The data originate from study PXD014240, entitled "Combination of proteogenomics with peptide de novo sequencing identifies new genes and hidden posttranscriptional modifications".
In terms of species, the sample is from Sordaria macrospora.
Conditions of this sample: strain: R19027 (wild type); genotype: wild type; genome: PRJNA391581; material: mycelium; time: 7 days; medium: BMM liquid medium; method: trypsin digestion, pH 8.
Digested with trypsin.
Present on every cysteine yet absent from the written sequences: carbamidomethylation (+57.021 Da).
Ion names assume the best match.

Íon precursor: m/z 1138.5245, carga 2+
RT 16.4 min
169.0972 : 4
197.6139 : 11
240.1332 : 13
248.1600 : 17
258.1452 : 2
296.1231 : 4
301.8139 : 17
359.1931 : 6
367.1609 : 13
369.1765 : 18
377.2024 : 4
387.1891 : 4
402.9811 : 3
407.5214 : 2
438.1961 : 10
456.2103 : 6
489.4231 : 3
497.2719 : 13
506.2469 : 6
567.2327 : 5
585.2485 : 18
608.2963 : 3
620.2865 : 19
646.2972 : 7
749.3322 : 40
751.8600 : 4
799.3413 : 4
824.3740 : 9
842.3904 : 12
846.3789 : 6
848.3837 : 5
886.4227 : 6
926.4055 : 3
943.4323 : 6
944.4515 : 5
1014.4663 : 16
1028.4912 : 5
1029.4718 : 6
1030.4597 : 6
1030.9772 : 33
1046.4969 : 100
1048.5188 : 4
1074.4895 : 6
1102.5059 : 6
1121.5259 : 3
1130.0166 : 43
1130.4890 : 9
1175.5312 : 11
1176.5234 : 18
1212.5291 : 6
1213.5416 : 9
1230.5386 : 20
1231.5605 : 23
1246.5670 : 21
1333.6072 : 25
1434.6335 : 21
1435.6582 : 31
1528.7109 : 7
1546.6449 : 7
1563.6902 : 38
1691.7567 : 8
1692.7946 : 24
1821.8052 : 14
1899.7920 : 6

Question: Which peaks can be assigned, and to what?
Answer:
* 248.1600 = y2
* 377.2024 = y3
* 506.2469 = y4
* 620.2865 = y5
* 749.3322 = y6
* 848.3837 = y7
* 1046.4969 = y9
* 1175.5312 = y10
* 1246.5670 = y11
* 1333.6072 = y12
* 1434.6335 = y13
* 1563.6902 = y14
* 456.2103 = b5
* 585.2485 = b6
* 842.3904 = b8
* 943.4323 = b9
* 1030.4597 = b10
* 1230.5386 = b12
* 359.1931 = y3-H2O
* 1028.4912 = y9-H2O
* 1029.4718 = y9-NH3
* 1546.6449 = y14-NH3
* 296.1231 = b3-H2O
* 367.1609 = b4-H2O
* 438.1961 = b5-H2O
* 567.2327 = b6-H2O
* 824.3740 = b8-H2O
* 926.4055 = b9-NH3
* 1212.5291 = b12-H2O
* 1213.5416 = b12-NH3
* 1130.0166 = prec-NH3^2
* 169.0972 = PA internal
* 240.1332 = PAA internal
* 258.1452 = EK internal
* 369.1765 = PAAE internal
* 387.1891 = EKE internal
* 497.2719 = PAAEK internal

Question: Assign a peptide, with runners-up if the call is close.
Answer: ESPAAEKETSAEPTVENEETK
Confidence: firm

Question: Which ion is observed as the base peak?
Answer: The identity of the m/z 1046.4969 peak is y9: the last 9 residues (PTVENEETK), charge 1+.

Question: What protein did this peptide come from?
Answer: AMP-activated protein kinase glycogen-binding domain-containing protein (SMACR_07073, A0A8S8ZLW7), residues 323 to 343.

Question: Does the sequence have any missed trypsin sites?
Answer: 1 left uncut: after K7.